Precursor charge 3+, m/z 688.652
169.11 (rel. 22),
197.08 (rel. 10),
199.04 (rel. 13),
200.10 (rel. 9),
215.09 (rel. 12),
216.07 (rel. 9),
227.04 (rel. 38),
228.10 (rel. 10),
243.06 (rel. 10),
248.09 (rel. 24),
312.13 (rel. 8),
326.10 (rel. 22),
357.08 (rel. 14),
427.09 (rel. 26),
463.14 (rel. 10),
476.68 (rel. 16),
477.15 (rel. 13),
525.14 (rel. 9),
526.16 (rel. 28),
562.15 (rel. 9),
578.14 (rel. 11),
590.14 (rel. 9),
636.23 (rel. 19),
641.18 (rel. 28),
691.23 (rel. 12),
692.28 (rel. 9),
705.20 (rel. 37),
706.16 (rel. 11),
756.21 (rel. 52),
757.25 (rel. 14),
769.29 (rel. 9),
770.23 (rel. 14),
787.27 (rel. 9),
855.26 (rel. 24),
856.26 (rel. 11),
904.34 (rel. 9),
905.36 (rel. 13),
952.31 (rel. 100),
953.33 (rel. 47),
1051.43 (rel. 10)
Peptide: ANSASQVEPEVPVDDYDTK
Confidence: 0.90
PTMs: none | Elemental formula: C87H134N22O36 | Share of listed intensity explained: 54% | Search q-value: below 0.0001 | From protein: Rho termination factor-like (Tery_0149, Q11A30) | Position in protein: 100-118 | Protein's organism: Trichodesmium erythraeum | Observed mass: 2062.934 Da
Interpreted peaks:
m/z 248.09: y(2)
m/z 326.10: b(4)-H2O
m/z 476.68: y(8) 2+
m/z 526.16: y(4)
m/z 641.18: y(5)
m/z 756.21: y(6)
m/z 757.25: y(6) isotope
m/z 769.29: b(8)-H2O
m/z 770.23: b(8)-NH3 or b(15) 2+
m/z 787.27: b(8)
m/z 855.26: y(7)
m/z 856.26: y(7) isotope
m/z 952.31: y(8)
m/z 953.33: y(8) isotope
m/z 1051.43: y(9)

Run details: Organism(s): Trichodesmium erythraeum IMS101. Experimental condition: strain: IMS101. Peptides were produced with trypsin as the protease. Mass spectrometer: Orbitrap Fusion. Fragments were measured at unit resolution, so match them within 0.5 m/z.